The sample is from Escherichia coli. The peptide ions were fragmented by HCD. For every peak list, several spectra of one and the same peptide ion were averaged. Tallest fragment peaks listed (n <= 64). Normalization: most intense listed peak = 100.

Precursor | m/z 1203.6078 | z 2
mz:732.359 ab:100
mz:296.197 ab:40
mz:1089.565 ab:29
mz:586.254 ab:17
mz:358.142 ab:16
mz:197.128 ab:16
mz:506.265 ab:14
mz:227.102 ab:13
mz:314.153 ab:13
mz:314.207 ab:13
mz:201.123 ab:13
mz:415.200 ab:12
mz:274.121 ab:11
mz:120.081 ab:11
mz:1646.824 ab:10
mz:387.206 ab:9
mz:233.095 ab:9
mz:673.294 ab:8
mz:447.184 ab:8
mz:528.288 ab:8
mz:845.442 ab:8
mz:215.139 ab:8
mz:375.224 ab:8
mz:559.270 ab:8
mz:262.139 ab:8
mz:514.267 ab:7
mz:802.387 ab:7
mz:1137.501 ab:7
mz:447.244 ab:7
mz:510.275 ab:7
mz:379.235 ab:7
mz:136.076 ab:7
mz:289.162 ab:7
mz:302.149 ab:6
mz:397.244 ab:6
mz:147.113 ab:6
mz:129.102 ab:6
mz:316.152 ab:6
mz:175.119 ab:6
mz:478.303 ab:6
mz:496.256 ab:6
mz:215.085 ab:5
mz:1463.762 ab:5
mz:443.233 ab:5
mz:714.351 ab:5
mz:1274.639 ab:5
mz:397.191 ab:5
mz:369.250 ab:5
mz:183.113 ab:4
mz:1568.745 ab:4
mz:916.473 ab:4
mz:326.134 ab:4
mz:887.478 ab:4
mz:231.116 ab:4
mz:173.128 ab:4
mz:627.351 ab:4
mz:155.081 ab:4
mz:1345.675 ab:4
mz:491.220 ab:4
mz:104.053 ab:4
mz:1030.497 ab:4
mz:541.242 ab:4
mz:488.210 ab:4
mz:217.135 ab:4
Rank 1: ITVMTVDPGFAGQPFIPEMLDK
Match confidence: confident
Mods: none
Elemental formula: C110H172N24O32S2
Bond coverage: 12 of 21
From protein: D-allulose-6-phosphate 3-epimerase (alsE, P32719)
Order not shown by the fragments: I1-T2, M4-D7, P8-F10, G12-Q13, P14-F15, P17-E18
What each peak is:
m/z 104.05: imm(M)
m/z 120.08: imm(F)
m/z 129.10: y1-H2O+
m/z 147.11: y1+
m/z 155.08: int(PG)
m/z 173.13: int(TV-CO)
m/z 183.11: int(TV-H2O)
m/z 197.13: b2-H2O+
m/z 201.12: int(TV)
m/z 215.09: int(MT-H2O)
m/z 215.14: b2+
m/z 227.10: int(PE)
m/z 231.12: int(VM)
m/z 233.10: int(MT)
m/z 262.14: y2+
m/z 296.20: b3-H2O+
m/z 302.15: int(PGF)
m/z 314.21: b3+
m/z 316.15: int(TVD)
m/z 358.14: int(PEM)
m/z 375.22: y3+
m/z 447.18: int(MTVD)
m/z 506.27: y4+
m/z 528.29: b5-H2O+
m/z 586.25: int(PEMLD)
m/z 627.35: b6-H2O+
m/z 714.35: y6-H2O+
m/z 732.36: y6+
m/z 845.44: y7+
m/z 1089.57: y9+
m/z 1274.64: y11+
m/z 1345.68: y12+
m/z 1646.82: y15+